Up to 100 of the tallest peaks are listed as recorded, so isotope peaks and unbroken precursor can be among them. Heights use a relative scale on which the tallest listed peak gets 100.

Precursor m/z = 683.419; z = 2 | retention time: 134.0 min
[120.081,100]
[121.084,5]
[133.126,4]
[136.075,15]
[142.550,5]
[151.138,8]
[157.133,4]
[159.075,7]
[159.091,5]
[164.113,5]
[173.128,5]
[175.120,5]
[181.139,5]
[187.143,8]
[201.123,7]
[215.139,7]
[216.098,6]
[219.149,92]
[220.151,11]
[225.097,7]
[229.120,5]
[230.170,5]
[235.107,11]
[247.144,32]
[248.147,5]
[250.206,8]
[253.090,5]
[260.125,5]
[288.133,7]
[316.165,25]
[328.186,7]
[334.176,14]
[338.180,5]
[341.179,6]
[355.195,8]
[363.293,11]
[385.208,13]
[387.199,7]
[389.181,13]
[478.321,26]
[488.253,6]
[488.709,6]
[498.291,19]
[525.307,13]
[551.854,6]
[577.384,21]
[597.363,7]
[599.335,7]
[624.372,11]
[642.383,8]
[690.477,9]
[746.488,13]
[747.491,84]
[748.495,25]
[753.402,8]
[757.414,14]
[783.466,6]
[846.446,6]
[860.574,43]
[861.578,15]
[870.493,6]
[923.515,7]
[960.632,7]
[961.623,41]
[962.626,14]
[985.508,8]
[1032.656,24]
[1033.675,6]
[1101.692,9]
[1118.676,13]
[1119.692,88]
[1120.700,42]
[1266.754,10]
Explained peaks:
* 151.138 = y1 +K[+4.0251]
* 250.206 = y2 +V
* 363.293 = y3 +I
* 478.321 = y4 +D
* 577.384 = y5 +V
* 690.477 = y6 +L
* 747.491 = y7 +G
* 860.574 = y8 +L
* 961.623 = y9 +T
* 1032.656 = y10 +A
* 1119.692 = y11 +S
* 1266.754 = y12 +F
* 247.144 = b2 +VF
* 334.176 = b3 +S
* 133.126 = y1-H2O
* 1101.692 = y11-H2O
* 316.165 = b3-H2O
* 387.199 = b4-H2O
* 488.253 = b5-H2O
* 219.149 = a2
* 159.075 = int SA
* 187.143 = int TL-CO
* 201.123 = int DI-CO
* 215.139 = int TL
* 229.120 = int DI
* 235.107 = int FS
* 260.125 = int SAT
* 328.186 = int LVD
* 385.208 = int GLVD
* 120.081 = Imm-F
* 121.084 = Imm-F 13C
* 220.151 = a2 13C
* 248.147 = b2 13C
* 748.495 = y7 13C
* 861.578 = y8 13C
* 962.626 = y9 13C
* 1120.700 = y11 13C
ID: VFSATLGLVDIVK[+4.0251] [very strong, 99%]
Formula: C64H104[2H]4N14O18
Monoisotopic mass: 1364.8217 Da
Share of listed intensity explained: 75%
Cleavages seen: 12 of 12
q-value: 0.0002
Protein's organism: Homo sapiens
Observed mass: 1364.823 Da

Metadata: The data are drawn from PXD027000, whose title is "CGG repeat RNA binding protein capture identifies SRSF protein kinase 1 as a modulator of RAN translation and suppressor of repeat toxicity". The sample was obtained from Homo sapiens. Recorded for this sample: strain: HEK293T; material: cells; extract: FLAG pull-down of PP7-tagged RNA. The proteins underwent trypsin digestion. Instrument = Orbitrap Fusion; fragmentation = HCD.